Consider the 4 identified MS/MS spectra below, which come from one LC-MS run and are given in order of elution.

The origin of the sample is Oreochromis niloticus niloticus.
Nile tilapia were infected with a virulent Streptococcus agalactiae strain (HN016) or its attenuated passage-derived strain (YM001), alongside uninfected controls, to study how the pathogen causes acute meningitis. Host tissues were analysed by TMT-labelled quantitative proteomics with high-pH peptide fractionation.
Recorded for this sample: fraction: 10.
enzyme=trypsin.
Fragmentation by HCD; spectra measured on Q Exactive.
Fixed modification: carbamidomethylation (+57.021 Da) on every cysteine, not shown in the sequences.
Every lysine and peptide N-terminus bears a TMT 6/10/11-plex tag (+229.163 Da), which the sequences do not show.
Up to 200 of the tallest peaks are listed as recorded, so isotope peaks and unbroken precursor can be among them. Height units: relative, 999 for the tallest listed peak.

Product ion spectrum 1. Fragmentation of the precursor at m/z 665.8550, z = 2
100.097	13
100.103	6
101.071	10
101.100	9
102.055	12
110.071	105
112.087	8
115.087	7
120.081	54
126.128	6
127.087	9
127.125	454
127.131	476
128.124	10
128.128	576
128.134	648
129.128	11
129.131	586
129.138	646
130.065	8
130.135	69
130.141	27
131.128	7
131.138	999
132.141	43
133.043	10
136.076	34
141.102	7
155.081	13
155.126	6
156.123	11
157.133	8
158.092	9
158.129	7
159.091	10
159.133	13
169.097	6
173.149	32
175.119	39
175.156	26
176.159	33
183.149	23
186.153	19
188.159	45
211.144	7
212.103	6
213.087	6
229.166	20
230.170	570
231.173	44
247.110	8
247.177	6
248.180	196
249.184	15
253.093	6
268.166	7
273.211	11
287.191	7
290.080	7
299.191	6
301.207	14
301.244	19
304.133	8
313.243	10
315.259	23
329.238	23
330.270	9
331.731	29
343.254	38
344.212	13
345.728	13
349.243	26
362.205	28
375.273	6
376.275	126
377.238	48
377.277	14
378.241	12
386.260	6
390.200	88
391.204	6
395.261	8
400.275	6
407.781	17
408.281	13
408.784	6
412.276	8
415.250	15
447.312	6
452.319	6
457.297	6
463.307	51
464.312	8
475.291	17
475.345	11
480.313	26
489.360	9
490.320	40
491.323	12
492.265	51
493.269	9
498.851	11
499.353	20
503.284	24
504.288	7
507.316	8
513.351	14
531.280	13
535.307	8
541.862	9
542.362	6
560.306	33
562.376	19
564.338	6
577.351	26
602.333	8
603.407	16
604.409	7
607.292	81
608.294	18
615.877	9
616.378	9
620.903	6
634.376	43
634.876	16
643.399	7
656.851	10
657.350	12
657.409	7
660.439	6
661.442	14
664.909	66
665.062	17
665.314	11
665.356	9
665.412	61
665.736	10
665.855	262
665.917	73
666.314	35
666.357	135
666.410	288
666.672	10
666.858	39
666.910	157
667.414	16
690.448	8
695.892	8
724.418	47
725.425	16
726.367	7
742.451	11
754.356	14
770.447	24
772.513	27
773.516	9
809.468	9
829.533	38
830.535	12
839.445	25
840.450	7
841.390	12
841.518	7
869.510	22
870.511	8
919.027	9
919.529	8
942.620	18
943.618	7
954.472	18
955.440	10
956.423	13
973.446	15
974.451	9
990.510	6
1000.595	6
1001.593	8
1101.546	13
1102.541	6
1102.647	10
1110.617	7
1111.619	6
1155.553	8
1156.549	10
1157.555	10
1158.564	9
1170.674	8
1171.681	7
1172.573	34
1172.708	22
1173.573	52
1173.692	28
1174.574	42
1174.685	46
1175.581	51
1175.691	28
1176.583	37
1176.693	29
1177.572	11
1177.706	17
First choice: FDDFSNK (prob. 0.99)
Chemical formula: C55[13C]8H93N11[15N]2O18 | Precursor error: -1.2 ppm | Intensity explained: 66% | Precursor neutral mass: 1329.695 Da
Labelled peaks: 120.081 [imm F] | 126.128 [reporter ion] | 127.125 [reporter ion] | 127.131 [reporter ion] | 128.124 [reporter ion] | 128.128 [reporter ion] | 128.134 [reporter ion] | 129.128 [reporter ion] | 129.131 [reporter ion] | 129.138 [reporter ion] | 130.135 [reporter ion] | 130.141 [reporter ion] | 131.138 [reporter ion] | 132.141 [reporter ion 13C] | 230.170 [whole tag] | 231.173 [whole tag 13C] | 349.243 [a1] | 376.275 [y1] | 377.238 [b1] | 377.277 [y1 13C] | 378.241 [b1 13C] | 490.320 [y2] | 491.323 [y2 13C] | 492.265 [b2] | 493.269 [b2 13C] | 577.351 [y3] | 607.292 [b3] | 608.294 [b3 13C] | 656.851 [parent-18^2] | 657.350 [parent-18^2 13C] | 665.855 [parent^2] | 666.357 [parent^2 13C] | 666.858 [parent^2 13C2] | 724.418 [y4] | 725.425 [y4 13C] | 726.367 [a4] | 754.356 [b4] | 839.445 [y5] | 840.450 [y5 13C] | 841.390 [b5] | 954.472 [y6] | 955.440 [b6]
Another precursor seems to contribute: CLGPLVSK, charge 2, m/z 666.41; its peaks: 463.307 [y2] | 503.284 [b2] | 560.306 [b3] | 562.376 [y3] | 770.447 [b5] | 772.513 [y5] | 829.533 [y6] | 869.510 [b6] | 942.620 [y7]

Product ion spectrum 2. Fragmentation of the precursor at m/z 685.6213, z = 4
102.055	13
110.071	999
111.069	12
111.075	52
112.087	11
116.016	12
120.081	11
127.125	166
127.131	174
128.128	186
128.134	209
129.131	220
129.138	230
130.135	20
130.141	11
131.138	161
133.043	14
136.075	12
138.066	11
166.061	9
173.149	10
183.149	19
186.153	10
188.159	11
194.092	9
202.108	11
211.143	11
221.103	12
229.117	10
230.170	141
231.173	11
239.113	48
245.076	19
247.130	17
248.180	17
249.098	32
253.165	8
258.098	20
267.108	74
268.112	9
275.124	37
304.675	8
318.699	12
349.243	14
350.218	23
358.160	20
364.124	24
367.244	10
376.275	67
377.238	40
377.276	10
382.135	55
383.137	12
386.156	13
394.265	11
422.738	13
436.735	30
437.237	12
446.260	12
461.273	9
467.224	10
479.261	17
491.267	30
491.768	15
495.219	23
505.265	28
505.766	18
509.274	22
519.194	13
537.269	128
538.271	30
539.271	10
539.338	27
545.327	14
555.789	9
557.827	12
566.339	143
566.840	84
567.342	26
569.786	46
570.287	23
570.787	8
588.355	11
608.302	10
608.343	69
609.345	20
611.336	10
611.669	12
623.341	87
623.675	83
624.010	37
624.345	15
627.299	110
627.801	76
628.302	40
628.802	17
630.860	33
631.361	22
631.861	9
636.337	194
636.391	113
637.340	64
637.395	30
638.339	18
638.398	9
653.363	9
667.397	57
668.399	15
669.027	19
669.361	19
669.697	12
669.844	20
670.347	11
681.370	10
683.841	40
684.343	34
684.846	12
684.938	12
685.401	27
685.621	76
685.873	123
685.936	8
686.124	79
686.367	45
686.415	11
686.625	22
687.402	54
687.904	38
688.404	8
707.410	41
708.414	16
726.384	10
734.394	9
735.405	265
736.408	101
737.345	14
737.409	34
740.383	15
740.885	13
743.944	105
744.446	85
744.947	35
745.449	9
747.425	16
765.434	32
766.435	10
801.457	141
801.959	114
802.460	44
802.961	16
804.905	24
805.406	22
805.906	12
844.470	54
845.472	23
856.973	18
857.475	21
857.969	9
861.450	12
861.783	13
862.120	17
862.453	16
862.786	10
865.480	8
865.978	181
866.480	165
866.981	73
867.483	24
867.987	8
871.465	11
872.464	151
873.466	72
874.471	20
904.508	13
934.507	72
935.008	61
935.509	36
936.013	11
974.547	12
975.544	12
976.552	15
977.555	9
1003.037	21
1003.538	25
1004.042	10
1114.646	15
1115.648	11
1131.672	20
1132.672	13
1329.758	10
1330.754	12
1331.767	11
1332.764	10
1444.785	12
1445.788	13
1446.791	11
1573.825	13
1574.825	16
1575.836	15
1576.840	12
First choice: FCVVHHEDLIEPLREPYK (prob. 0.99)
Chemical formula: C120[13C]8H197N29[15N]2O33S | Precursor error: -2.1 ppm | Intensity explained: 89% | Precursor neutral mass: 2738.456 Da
Labelled peaks: 102.055 [imm E] | 110.071 [imm H] | 111.075 [imm H 13C] | 112.087 [imm R-17] | 120.081 [imm F] | 127.125 [reporter ion] | 127.131 [reporter ion] | 128.128 [reporter ion] | 128.134 [reporter ion] | 129.131 [reporter ion] | 129.138 [reporter ion] | 130.135 [reporter ion] | 130.141 [reporter ion] | 131.138 [reporter ion] | 133.043 [imm C(cam)] | 136.075 [imm Y] | 183.149 [internal PL-28] | 211.143 [internal PL] | 229.117 [internal DL] | 230.170 [whole tag] | 231.173 [whole tag 13C] | 239.113 [internal HE-28] | 245.076 [internal ED] | 247.130 [internal HH-28] | 249.098 [internal HE-18] | 267.108 [internal HE] | 268.112 [internal HE 13C] | 275.124 [internal HH] | 318.699 [y3^2] | 349.243 [a1] | 358.160 [internal EDL] | 364.124 [internal HED-18] | 367.244 [internal PLR] | 376.275 [y1] | 377.238 [b1] | 377.276 [y1 13C] | 382.135 [internal HED] | 383.137 [internal HED 13C] | 436.735 [b5^2] | 437.237 [b5^2 13C] | 461.273 [y5^2] | 495.219 [internal HEDL] | 505.265 [b6^2] | 505.766 [b6^2 13C] | 509.274 [a2] | 519.194 [internal HHED] | 537.269 [b2] | 538.271 [b2 13C] | 539.271 [b2 13C2] | 539.338 [y2] | 557.827 [y7-17^2] | 566.339 [y7^2] | 566.840 [y7^2 13C] | 567.342 [y7^2 13C2] | 569.786 [b7^2] | 570.287 [b7^2 13C] | 570.787 [b7^2 13C2] | 608.343 [a3] | 609.345 [a3 13C] | 623.341 [y13^3] | 623.675 [y13^3 13C] | 624.010 [y13^3 13C2] | 624.345 [y13^3 13C3] | 627.299 [b8^2] | 627.801 [b8^2 13C] | 628.302 [b8^2 13C2] | 628.802 [b8^2 13C3] | 630.860 [y8^2] | 631.361 [y8^2 13C] | 631.861 [y8^2 13C2] | 636.337 [b3] | 636.391 [y3] | 637.340 [b3 13C] | 637.395 [y3 13C] | 638.339 [b3 13C2] | 638.398 [y3 13C2] | 669.027 [y14^3] | 669.361 [y14^3 13C] | 669.697 [y14^3 13C2] | 681.370 [parent-17^4] | 683.841 [b9^2] | 684.343 [b9^2 13C] | 684.846 [b9^2 13C2] | 685.621 [parent^4] | 685.873 [parent^4 13C] | 686.124 [parent^4 13C2] | 687.402 [y9^2] | 687.904 [y9^2 13C] | 688.404 [y9^2 13C2] | 707.410 [a4] | 708.414 [a4 13C] | 735.405 [b4] | 736.408 [b4 13C] | 737.409 [b4 13C2] | 740.383 [b10^2] | 740.885 [b10^2 13C] | 743.944 [y10^2] | 744.446 [y10^2 13C] | 744.947 [y10^2 13C2] | 745.449 [y10^2 13C3] | 747.425 [y4-18] | 765.434 [y4] | 766.435 [y4 13C] | 801.457 [y11^2] | 801.959 [y11^2 13C] | 802.460 [y11^2 13C2] | 802.961 [y11^2 13C3] | 804.905 [b11^2] | 805.406 [b11^2 13C] | 805.906 [b11^2 13C2] | 844.470 [a5] | 845.472 [a5 13C] | 856.973 [y12-18^2] | 857.475 [y12-18^2 13C] | 857.969 [y12-18^2 13C2] | 865.978 [y12^2] | 866.480 [y12^2 13C] | 866.981 [y12^2 13C2] | 867.483 [y12^2 13C3] | 872.464 [b5] | 873.466 [b5 13C] | 874.471 [b5 13C2] | 904.508 [y5-17] | 934.507 [y13^2] | 935.008 [y13^2 13C] | 935.509 [y13^2 13C2] | 936.013 [y13^2 13C3] | 1003.037 [y14^2] | 1003.538 [y14^2 13C] | 1004.042 [y14^2 13C2] | 1114.646 [y7-17] | 1115.648 [y7-17 13C] | 1131.672 [y7] | 1132.672 [y7 13C]

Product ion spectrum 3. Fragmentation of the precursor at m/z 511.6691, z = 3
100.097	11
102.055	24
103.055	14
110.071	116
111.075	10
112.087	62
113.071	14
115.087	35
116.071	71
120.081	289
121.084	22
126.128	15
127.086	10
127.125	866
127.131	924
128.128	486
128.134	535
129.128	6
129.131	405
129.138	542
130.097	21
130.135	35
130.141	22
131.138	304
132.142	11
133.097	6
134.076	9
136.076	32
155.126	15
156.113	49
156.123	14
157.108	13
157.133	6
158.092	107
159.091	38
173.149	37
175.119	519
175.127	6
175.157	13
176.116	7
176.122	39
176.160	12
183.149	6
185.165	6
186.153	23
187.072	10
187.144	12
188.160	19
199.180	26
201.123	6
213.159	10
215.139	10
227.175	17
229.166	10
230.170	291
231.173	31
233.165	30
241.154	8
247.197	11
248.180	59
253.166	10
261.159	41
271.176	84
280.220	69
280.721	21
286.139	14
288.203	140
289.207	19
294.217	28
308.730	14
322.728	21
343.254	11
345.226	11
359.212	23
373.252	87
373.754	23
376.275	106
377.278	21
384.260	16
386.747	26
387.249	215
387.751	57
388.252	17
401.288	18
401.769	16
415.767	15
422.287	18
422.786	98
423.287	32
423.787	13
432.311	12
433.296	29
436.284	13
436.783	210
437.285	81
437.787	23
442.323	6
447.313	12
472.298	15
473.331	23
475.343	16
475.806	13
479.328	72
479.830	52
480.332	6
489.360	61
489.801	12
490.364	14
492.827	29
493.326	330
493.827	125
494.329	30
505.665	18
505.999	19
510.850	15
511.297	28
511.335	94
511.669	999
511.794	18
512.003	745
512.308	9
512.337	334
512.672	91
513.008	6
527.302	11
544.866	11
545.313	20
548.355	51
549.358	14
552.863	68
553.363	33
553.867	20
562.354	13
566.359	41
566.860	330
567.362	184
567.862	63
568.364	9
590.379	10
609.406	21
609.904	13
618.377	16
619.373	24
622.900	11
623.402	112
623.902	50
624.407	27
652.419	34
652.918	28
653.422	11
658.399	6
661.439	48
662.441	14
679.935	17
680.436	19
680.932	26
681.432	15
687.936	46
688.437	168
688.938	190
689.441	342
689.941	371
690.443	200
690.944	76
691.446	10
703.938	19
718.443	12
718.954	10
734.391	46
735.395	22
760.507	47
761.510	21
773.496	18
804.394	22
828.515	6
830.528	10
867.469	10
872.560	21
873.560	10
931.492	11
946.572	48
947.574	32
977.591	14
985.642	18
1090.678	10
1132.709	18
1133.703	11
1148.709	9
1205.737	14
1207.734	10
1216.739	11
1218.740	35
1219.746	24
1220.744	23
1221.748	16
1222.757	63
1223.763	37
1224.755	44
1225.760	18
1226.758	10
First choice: KGEVIFLLR (prob. 0.99)
Chemical formula: C67[13C]8H127N15[15N]2O16 | Precursor error: -0.1 ppm | Intensity explained: 71% | Precursor neutral mass: 1531.985 Da
Labelled peaks: 102.055 [imm E] | 112.087 [imm R-17] | 120.081 [imm F] | 121.084 [imm F 13C] | 126.128 [reporter ion] | 127.125 [reporter ion] | 127.131 [reporter ion] | 128.128 [reporter ion] | 128.134 [reporter ion] | 129.128 [reporter ion] | 129.131 [reporter ion] | 129.138 [reporter ion] | 130.135 [reporter ion] | 130.141 [reporter ion] | 131.138 [reporter ion] | 132.142 [reporter ion 13C] | 157.108 [y1-18] | 158.092 [y1-17] | 175.119 [y1] | 185.165 [internal VI-28] | 187.072 [internal GE] | 199.180 [internal LL-28] | 213.159 [internal VI] | 227.175 [internal LL] | 230.170 [whole tag] | 231.173 [whole tag 13C] | 233.165 [internal IF-28] | 261.159 [internal IF] | 271.176 [y2-17] | 286.139 [internal GEV] | 288.203 [y2] | 289.207 [y2 13C] | 294.217 [b1^2] | 322.728 [b2^2] | 384.260 [y3-17] | 387.249 [b3^2] | 387.751 [b3^2 13C] | 388.252 [b3^2 13C2] | 401.288 [y3] | 436.783 [b4^2] | 437.285 [b4^2 13C] | 437.787 [b4^2 13C2] | 493.326 [b5^2] | 493.827 [b5^2 13C] | 494.329 [b5^2 13C2] | 505.665 [parent-18^3] | 505.999 [parent-17^3] | 511.669 [parent^3] | 512.003 [parent^3 13C] | 512.337 [parent^3 13C2] | 512.672 [parent^3 13C3] | 548.355 [y4] | 549.358 [y4 13C] | 566.860 [b6^2] | 567.362 [b6^2 13C] | 567.862 [b6^2 13C2] | 568.364 [b6^2 13C3] | 623.402 [b7^2] | 623.902 [b7^2 13C] | 624.407 [b7^2 13C2] | 661.439 [y5] | 662.441 [y5 13C] | 760.507 [y6] | 761.510 [y6 13C] | 773.496 [b3] | 872.560 [b4] | 873.560 [b4 13C] | 946.572 [y8] | 947.574 [y8 13C] | 985.642 [b5] | 1132.709 [b6] | 1133.703 [b6 13C]

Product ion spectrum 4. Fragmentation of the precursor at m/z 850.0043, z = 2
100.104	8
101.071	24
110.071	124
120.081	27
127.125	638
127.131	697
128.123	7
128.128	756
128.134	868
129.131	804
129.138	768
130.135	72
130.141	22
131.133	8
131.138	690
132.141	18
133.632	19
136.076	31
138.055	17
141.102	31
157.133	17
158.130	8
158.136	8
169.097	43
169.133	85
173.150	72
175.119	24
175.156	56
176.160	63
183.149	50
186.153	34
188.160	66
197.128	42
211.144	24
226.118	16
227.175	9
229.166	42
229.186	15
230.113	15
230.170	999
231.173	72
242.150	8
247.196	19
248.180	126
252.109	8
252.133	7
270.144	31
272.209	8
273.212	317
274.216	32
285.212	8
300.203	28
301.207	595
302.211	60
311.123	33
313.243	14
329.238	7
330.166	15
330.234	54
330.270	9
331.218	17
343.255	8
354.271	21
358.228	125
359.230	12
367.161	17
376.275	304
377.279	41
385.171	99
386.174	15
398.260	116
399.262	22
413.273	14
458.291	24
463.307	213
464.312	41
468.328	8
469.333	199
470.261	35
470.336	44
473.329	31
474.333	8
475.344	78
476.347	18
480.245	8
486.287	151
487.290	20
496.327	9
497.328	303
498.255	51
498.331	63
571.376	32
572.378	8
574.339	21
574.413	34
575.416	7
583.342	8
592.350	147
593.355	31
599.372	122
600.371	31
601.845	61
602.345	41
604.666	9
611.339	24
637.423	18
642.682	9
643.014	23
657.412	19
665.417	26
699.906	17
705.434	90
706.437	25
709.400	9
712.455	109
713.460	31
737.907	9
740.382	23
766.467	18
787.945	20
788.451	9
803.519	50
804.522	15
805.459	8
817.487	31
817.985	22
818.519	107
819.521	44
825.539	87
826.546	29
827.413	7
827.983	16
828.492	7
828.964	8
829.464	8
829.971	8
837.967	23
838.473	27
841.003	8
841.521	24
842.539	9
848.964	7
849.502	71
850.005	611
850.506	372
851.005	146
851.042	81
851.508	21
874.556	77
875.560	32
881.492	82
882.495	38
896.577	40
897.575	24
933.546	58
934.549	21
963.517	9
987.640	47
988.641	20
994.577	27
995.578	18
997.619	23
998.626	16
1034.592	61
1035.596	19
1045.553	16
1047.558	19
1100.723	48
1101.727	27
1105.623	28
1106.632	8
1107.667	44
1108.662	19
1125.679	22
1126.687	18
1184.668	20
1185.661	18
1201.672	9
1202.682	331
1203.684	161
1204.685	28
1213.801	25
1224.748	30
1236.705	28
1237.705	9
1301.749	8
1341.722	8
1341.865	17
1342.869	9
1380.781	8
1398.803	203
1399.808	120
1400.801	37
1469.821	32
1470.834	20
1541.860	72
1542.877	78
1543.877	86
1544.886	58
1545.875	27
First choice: APVPATDLLESK (prob. 0.99)
Chemical formula: C71[13C]8H133N15[15N]2O23 | Precursor error: -1.7 ppm | Intensity explained: 77% | Precursor neutral mass: 1697.994 Da
Labelled peaks: 127.125 [reporter ion] | 127.131 [reporter ion] | 128.123 [reporter ion] | 128.128 [reporter ion] | 128.134 [reporter ion] | 129.131 [reporter ion] | 129.138 [reporter ion] | 130.135 [reporter ion] | 130.141 [reporter ion] | 131.133 [reporter ion] | 131.138 [reporter ion] | 132.141 [reporter ion 13C] | 141.102 [internal PA-28] | 169.097 [internal PA] | 169.133 [internal PV-28] | 197.128 [internal PV] | 227.175 [internal LL] | 230.170 [whole tag] | 231.173 [whole tag 13C] | 252.133 [internal PAT-18] | 270.144 [internal PAT] | 273.212 [a1] | 274.216 [a1 13C] | 301.207 [b1] | 302.211 [b1 13C] | 330.166 [internal TDL] | 376.275 [y1] | 377.279 [y1 13C] | 385.171 [internal PATD] | 386.174 [internal PATD 13C] | 398.260 [b2] | 399.262 [b2 13C] | 463.307 [y2] | 464.312 [y2 13C] | 469.333 [a3] | 470.336 [a3 13C] | 497.328 [b3] | 498.255 [internal PATDL] | 498.331 [b3 13C] | 574.339 [y3-18] | 592.350 [y3] | 593.355 [y3 13C] | 601.845 [y9^2] | 602.345 [y9^2 13C] | 611.339 [internal PATDLL] | 637.423 [a5] | 665.417 [b5] | 699.906 [y11^2] | 705.434 [y4] | 706.437 [y4 13C] | 766.467 [b6] | 818.519 [y5] | 819.521 [y5 13C] | 841.003 [parent-18^2] | 850.005 [parent^2] | 850.506 [parent^2 13C] | 851.005 [parent^2 13C2] | 851.508 [parent^2 13C3] | 881.492 [b7] | 882.495 [b7 13C] | 933.546 [y6] | 934.549 [y6 13C] | 994.577 [b8] | 995.578 [b8 13C] | 1034.592 [y7] | 1035.596 [y7 13C] | 1105.623 [y8] | 1106.632 [y8 13C] | 1107.667 [b9] | 1108.662 [b9 13C] | 1184.668 [y9-18] | 1202.682 [y9] | 1203.684 [y9 13C] | 1204.685 [y9 13C2] | 1236.705 [b10] | 1237.705 [b10 13C] | 1301.749 [y10] | 1380.781 [y11-18] | 1398.803 [y11] | 1399.808 [y11 13C] | 1400.801 [y11 13C2]
Another precursor seems to contribute: QQILLATQVVK, charge 2, m/z 850.05; its peaks: 475.344 [y2] | 486.287 [b2] | 574.413 [y3] | 599.372 [b3] | 712.455 [b4] | 803.519 [y5] | 825.539 [b5] | 874.556 [y6] | 896.577 [b6] | 987.640 [y7] | 997.619 [b7] | 1100.723 [y8] | 1125.679 [b8] | 1213.801 [y9] | 1224.748 [b9] | 1341.865 [y10]